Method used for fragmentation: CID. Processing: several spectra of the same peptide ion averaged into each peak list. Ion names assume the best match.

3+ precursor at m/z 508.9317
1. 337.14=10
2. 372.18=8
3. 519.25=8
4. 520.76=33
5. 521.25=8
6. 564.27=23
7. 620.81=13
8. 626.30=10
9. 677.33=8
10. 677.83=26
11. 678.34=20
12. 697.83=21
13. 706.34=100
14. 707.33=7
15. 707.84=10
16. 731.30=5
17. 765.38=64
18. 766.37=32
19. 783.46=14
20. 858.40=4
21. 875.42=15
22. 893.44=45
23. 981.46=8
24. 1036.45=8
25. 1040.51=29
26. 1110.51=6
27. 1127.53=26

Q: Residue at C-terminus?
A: The residue is lysine (K).

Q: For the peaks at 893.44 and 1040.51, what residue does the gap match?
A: The match is phenylalanine (F): gap 147.07, residue mass 147.07.

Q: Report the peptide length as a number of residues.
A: 13 amino acid residues.

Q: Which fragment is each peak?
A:
mz,ion
678.34,y5
765.38,y6 +S
893.44,y7 +Q
1040.51,y8 +F
520.76,y8++
1127.53,y9 +S
564.27,y9++
620.81,y10++ +L
677.83,y11++ +N
706.34,y12++ +G
875.42,y7-H2O
1110.51,y9-NH3
697.83,y12-NH3++
372.18,int(GNLS)
521.25,y8++ iso1
766.37,y6 iso1

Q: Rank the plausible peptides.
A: IGNLSFQSYRPN[+0.9840]K
Confidence: 99%

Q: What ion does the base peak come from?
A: The peak at m/z 706.34 is the ion y12++, which here means the last 12 residues (GNLSFQSYRPNK), charge 2+.

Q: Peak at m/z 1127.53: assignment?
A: The peak at m/z 1127.53 comes from y9, that is, the last 9 residues (SFQSYRPNK), charge 1+.